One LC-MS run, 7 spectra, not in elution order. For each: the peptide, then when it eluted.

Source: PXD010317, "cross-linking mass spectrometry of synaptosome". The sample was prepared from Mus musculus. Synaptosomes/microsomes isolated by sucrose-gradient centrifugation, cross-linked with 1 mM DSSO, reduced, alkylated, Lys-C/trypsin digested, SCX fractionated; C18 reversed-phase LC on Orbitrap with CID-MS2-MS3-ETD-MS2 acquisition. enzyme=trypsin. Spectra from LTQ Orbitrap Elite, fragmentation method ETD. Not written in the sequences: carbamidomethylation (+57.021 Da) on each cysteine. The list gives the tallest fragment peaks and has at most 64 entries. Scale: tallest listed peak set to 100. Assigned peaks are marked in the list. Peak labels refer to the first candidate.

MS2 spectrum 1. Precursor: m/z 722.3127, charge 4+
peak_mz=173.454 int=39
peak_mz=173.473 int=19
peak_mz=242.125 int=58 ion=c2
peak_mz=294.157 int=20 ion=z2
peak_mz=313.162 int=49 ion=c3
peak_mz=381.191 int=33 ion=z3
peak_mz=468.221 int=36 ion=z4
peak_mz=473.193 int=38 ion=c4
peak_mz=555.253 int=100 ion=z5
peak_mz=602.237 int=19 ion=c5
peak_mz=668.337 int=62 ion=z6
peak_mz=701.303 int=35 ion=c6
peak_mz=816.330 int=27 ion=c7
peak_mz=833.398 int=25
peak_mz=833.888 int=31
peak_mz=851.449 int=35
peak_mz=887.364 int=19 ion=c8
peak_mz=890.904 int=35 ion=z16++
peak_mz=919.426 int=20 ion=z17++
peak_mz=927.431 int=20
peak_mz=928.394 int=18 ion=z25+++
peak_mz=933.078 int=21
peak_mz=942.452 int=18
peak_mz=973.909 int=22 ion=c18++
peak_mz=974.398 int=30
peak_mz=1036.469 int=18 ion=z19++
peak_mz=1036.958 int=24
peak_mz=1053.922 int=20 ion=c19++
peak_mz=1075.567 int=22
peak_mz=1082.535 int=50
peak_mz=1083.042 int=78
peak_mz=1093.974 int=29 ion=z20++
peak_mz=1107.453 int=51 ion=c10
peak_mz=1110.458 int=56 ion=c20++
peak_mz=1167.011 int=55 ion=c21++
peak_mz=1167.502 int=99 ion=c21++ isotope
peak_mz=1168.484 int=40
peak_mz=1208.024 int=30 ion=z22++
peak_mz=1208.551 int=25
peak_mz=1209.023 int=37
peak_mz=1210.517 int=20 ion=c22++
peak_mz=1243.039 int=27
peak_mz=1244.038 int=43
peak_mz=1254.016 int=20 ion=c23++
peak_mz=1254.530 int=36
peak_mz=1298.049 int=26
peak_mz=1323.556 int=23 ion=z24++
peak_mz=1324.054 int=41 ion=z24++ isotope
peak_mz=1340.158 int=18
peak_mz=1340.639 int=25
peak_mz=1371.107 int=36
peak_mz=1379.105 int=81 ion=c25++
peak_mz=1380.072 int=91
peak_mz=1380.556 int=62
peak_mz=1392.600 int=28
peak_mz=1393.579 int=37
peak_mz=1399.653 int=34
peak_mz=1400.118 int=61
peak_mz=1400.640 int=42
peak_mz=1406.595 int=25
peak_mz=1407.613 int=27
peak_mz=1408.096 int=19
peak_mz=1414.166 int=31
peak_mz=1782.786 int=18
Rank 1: SHACEVDAYGMPGGCSHICLLSSSYK
Confidence: confident
tR = 101.7 min

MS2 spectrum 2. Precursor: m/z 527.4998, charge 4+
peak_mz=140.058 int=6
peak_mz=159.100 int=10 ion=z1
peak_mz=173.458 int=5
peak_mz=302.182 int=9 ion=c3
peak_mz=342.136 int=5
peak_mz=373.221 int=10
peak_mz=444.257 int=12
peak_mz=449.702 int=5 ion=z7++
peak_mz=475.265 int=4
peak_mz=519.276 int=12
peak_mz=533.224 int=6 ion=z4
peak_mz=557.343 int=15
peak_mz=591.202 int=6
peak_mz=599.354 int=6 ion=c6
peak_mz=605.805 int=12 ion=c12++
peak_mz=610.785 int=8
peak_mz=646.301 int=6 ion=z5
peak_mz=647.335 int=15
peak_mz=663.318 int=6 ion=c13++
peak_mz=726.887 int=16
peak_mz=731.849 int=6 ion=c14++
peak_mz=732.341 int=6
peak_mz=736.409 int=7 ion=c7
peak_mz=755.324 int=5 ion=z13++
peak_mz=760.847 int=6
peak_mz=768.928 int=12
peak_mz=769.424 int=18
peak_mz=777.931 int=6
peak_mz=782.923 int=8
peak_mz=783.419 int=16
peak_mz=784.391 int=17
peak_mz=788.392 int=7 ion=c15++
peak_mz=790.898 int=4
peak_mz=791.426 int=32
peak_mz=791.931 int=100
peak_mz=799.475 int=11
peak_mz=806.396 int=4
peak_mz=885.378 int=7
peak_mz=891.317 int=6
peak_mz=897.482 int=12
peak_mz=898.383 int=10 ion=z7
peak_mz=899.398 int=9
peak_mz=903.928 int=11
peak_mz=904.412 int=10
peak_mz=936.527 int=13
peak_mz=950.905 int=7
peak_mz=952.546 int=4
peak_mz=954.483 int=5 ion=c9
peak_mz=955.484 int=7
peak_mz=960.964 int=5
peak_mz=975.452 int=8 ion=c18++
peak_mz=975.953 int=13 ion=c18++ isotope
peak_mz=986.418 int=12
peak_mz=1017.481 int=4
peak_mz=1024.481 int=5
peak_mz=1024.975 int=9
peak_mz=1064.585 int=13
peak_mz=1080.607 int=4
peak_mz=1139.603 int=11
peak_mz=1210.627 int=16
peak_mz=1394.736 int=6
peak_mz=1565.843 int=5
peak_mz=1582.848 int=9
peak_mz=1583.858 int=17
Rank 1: NGLSPIHM[+15.9949]AAQGDHLDCVR
Confidence: confident
tR = 69.1 min

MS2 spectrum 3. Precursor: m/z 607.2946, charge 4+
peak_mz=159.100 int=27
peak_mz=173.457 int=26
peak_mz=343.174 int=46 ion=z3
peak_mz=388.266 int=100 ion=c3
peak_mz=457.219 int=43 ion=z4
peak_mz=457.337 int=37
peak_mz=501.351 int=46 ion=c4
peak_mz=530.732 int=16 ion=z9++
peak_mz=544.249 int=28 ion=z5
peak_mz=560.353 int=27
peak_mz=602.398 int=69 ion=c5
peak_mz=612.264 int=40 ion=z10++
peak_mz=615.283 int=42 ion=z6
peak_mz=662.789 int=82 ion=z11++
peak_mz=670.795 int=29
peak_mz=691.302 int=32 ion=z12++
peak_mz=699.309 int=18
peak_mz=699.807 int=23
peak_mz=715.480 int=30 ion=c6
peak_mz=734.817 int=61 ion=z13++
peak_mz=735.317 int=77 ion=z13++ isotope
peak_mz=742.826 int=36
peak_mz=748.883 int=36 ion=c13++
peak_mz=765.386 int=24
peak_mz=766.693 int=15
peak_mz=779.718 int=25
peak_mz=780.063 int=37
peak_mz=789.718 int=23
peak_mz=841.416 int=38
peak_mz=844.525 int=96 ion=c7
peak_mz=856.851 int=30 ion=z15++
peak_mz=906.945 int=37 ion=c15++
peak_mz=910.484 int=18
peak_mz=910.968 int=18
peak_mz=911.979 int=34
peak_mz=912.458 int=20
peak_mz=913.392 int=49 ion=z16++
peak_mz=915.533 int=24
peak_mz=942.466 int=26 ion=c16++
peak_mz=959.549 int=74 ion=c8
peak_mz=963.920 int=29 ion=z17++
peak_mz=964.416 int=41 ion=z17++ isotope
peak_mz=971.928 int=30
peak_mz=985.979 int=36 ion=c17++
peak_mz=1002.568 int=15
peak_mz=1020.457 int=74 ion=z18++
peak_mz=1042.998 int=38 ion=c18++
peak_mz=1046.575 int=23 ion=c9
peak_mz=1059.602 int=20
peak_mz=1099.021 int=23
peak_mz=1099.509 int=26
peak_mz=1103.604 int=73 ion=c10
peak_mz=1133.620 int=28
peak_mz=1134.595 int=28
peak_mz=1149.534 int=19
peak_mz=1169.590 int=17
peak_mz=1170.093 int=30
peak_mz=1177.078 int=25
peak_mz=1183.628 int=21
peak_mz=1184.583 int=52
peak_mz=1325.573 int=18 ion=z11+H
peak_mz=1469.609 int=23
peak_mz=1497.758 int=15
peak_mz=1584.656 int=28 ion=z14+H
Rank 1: ITRLTLEDSGTYECRASNDPK
Confidence: confident
tR = 72.1 min

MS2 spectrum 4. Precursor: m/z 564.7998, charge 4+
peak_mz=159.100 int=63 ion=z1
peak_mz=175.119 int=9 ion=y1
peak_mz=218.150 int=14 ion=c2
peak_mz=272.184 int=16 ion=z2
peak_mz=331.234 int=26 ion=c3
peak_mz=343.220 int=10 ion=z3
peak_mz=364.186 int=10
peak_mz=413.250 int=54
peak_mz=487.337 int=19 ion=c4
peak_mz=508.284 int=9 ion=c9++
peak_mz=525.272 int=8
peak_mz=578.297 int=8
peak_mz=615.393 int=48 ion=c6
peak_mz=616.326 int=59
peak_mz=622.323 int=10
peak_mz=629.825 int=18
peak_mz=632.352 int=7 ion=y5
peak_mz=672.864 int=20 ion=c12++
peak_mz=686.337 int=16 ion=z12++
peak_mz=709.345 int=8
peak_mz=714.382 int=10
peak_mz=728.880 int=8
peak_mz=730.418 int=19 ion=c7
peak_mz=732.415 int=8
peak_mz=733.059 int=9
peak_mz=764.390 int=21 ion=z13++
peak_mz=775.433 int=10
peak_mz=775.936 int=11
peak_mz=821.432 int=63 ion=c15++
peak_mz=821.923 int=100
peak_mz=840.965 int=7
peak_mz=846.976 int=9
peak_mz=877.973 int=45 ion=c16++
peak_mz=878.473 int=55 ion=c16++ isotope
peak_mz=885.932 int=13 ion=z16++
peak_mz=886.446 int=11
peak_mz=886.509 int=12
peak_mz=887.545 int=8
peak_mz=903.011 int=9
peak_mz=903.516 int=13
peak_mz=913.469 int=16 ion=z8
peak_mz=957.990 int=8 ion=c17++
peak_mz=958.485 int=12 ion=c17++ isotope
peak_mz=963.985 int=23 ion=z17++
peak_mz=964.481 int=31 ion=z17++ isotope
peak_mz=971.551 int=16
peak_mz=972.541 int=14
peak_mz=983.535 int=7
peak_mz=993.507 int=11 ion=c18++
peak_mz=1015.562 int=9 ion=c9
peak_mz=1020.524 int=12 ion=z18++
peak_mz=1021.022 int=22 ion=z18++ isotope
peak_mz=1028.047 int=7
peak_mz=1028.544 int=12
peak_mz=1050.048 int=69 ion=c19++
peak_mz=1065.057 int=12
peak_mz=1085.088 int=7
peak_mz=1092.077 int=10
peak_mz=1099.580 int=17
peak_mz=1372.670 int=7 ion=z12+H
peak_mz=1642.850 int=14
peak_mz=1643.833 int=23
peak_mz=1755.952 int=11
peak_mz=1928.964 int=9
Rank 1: TVLRAGDREDITEPAICALR
Confidence: confident
tR = 91.8 min

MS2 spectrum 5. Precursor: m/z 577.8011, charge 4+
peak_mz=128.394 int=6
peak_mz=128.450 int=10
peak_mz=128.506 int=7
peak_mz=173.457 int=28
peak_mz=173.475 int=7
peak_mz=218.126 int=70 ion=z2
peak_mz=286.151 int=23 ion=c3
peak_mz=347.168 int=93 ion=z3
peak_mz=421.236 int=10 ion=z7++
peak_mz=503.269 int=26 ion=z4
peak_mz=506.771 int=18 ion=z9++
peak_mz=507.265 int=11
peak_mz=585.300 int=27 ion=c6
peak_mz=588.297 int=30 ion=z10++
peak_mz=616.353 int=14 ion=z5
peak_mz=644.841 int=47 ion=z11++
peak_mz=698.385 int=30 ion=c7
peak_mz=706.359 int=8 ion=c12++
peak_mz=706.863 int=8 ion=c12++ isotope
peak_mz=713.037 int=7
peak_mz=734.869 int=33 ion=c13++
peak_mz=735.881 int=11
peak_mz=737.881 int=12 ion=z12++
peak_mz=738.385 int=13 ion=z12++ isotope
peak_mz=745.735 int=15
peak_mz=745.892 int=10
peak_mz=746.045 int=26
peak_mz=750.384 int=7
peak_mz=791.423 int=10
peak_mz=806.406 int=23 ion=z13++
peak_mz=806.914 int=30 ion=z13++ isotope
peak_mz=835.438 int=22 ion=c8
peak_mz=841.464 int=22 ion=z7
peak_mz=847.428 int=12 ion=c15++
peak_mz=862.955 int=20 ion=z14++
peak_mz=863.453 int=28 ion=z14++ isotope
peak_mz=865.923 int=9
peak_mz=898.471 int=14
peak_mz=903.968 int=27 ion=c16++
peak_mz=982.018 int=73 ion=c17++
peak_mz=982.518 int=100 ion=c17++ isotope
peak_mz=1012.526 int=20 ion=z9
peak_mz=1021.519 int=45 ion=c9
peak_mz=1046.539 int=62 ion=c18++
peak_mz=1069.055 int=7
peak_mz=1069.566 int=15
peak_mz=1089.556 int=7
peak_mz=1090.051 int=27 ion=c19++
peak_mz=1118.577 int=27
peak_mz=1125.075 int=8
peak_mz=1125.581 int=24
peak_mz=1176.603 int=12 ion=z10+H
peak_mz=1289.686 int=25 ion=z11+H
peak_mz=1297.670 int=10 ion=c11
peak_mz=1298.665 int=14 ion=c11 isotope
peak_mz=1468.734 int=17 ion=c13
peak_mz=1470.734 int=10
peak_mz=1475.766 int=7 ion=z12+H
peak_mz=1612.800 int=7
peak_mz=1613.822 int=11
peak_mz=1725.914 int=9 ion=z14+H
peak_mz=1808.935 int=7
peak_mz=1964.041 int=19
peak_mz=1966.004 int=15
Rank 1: GNPTPTLHWLYNGQPLRESK
Confidence: confident
tR = 106.6 min

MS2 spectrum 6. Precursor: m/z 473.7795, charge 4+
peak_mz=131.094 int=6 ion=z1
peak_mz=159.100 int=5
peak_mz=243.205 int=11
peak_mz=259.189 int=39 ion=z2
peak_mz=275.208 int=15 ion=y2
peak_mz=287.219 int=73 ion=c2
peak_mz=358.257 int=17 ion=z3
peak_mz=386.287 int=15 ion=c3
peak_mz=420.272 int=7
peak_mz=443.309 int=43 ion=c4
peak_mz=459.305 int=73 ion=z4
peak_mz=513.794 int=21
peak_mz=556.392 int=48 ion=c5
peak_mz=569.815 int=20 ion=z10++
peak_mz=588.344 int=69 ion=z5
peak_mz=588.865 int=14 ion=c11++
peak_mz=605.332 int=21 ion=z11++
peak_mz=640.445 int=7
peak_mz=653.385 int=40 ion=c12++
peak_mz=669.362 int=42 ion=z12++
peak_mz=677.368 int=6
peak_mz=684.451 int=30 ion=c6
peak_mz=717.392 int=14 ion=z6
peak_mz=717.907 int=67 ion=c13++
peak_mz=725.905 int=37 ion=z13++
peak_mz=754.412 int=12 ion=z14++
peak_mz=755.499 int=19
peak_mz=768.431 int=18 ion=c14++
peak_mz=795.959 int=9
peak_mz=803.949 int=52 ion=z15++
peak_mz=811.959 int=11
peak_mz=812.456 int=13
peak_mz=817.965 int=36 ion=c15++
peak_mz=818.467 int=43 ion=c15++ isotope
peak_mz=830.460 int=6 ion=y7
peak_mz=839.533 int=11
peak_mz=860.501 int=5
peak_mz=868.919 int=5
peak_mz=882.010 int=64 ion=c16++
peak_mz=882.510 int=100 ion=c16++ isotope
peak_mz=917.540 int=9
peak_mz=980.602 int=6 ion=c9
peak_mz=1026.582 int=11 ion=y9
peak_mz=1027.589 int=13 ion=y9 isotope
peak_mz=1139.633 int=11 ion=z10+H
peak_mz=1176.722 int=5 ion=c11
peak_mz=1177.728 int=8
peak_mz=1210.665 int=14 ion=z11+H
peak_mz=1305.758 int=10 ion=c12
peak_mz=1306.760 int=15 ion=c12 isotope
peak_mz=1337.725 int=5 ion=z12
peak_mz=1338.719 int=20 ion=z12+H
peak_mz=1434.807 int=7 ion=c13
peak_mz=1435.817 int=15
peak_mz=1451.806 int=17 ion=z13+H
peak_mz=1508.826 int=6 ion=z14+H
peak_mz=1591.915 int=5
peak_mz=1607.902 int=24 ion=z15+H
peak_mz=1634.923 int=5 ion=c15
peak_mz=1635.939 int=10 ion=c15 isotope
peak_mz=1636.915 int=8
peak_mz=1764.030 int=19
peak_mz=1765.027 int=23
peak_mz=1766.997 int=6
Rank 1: IRVGLQAQPVPEETVKK
Confidence: confident
tR = 68.5 min

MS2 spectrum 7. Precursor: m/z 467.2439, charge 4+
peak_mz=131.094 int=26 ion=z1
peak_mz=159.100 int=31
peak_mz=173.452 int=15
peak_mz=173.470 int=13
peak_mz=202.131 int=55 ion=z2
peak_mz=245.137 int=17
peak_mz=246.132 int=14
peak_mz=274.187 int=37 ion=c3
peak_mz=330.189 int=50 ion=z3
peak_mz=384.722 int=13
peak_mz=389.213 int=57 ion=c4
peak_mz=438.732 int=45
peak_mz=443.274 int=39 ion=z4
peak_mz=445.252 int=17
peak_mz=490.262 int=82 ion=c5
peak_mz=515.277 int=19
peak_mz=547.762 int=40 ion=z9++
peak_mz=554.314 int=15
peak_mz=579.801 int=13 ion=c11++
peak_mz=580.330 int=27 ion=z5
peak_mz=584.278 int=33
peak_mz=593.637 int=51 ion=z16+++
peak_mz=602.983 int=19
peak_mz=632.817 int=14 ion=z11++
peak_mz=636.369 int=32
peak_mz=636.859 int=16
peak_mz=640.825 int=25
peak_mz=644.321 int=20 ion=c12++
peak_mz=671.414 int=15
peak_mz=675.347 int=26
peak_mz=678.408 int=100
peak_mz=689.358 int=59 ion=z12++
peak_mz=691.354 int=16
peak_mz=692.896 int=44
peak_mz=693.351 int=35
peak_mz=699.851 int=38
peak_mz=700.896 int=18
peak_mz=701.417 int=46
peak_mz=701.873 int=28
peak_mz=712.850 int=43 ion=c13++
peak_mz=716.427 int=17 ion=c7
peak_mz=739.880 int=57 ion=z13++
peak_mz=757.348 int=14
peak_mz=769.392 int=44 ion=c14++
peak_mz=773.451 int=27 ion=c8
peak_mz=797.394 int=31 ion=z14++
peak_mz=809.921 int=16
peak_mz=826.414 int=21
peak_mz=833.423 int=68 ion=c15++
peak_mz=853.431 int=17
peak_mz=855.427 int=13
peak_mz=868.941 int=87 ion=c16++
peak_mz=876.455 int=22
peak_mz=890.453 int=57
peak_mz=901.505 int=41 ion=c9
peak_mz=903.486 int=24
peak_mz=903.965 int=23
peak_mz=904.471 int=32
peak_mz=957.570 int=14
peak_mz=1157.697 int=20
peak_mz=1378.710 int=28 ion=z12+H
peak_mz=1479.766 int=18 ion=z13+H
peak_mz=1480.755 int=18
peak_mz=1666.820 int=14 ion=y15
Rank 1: AKGDTLIGQCPEHLQAK
Confidence: confident
tR = 61.0 min